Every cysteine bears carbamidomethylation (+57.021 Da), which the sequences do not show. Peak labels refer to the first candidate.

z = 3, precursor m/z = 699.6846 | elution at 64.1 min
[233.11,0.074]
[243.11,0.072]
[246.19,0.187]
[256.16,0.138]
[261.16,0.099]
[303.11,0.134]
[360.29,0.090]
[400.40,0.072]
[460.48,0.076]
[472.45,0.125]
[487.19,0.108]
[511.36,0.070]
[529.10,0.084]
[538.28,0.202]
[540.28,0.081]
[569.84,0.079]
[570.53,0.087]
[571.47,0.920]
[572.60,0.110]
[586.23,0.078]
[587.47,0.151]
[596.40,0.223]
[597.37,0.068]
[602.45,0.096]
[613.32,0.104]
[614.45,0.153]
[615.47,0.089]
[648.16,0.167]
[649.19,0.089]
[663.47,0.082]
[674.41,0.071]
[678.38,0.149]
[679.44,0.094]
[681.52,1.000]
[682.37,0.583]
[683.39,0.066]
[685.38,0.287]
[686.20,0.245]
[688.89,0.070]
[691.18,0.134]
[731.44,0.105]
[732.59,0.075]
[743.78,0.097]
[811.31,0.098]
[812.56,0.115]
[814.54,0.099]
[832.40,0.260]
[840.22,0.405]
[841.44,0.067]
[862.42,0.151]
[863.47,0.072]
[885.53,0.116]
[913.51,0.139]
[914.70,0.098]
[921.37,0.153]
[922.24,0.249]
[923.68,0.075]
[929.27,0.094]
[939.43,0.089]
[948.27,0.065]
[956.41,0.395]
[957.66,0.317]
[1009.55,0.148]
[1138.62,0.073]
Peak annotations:
360.29 → y3 +RGK
602.45 → y5 +IE
731.44 → y6 +E
571.47 → y10^2+
811.31 → y14^2+
840.22 → y15^2+ +G
921.37 → y16^2+ +Y
256.16 → b2 +[+43.0058]-IV
613.32 → b5 +YGH
956.41 → b8 +LDD
Possible identities:
1. [+43.0058]-IVYGHLDDPANQEIERGK (confidence 75%)
2. none of these (confidence 25%)
Precursor neutral mass: 2096.032 Da

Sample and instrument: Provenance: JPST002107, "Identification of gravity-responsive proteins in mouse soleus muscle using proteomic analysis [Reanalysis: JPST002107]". Sample origin: Mus musculus. The sample: strain: C57BL/6J; material: soleus muscle; treatment: spaceflight. The digest was prepared with trypsin. Analysis was carried out on LTQ Orbitrap Elite. Low-resolution MS/MS; allow 0.5 m/z on fragment masses.